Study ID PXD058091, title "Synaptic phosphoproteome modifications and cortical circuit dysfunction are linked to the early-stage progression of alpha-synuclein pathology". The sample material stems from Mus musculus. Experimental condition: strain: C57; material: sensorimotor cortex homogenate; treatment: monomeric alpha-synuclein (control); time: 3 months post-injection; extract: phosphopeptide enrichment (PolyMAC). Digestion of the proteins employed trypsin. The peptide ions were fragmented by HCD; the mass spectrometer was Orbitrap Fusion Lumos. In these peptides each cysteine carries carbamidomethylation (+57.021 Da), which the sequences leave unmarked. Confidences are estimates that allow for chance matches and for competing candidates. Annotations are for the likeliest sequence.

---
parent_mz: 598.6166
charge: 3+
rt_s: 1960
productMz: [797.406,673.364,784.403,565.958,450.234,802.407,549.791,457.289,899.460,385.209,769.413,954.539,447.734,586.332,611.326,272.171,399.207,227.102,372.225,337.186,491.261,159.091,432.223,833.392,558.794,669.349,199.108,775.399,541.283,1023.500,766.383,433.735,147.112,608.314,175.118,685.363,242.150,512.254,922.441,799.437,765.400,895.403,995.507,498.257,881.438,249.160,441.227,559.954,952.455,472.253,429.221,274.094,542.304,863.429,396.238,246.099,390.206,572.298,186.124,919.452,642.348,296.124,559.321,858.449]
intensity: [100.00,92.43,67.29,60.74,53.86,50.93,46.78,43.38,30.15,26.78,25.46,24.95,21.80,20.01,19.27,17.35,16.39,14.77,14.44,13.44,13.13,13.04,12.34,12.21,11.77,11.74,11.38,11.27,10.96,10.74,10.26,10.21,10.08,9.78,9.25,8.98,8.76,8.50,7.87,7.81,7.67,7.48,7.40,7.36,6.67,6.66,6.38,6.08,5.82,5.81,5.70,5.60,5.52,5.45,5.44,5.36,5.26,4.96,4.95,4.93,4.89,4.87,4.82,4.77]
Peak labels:
  175.118 y1 +R
  272.171 y2 +P
  457.289 y4 +GK
  586.332 y5 +E
  673.364 y6 +S
  337.186 y6^2
  802.407 y7 +E
  899.460 y8 +P
  450.234 y8^2
  833.392 y14^2
  429.221 b5
  542.304 b6 +L
  784.403 y7-H2O
  441.227 y8-H2O^2
  611.326 b7-H3PO4
  797.406 b8-H3PO4
  399.207 b8-H3PO4^2
  447.734 b9-H3PO4^2
  1023.500 b10-H3PO4
  512.254 b10-H3PO4^2
  565.958 precursor-H3PO4^3
  186.124 int(GK)
  199.108 int(PE-CO)
  227.102 int(PE)
  159.091 immonium W
Candidate: GAGSRLS[Phospho]WPESEGKPR (prob. 99%)
Chemical formula: C73H117N24O27P | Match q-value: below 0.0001 | Protein match: Arf-GAP with GTPase, ANK repeat and PH domain-containing protein 2 (Agap2, Q3UHD9) | Residues: 205-220 | Taxon: Mus musculus | Measured neutral mass: 1792.828 Da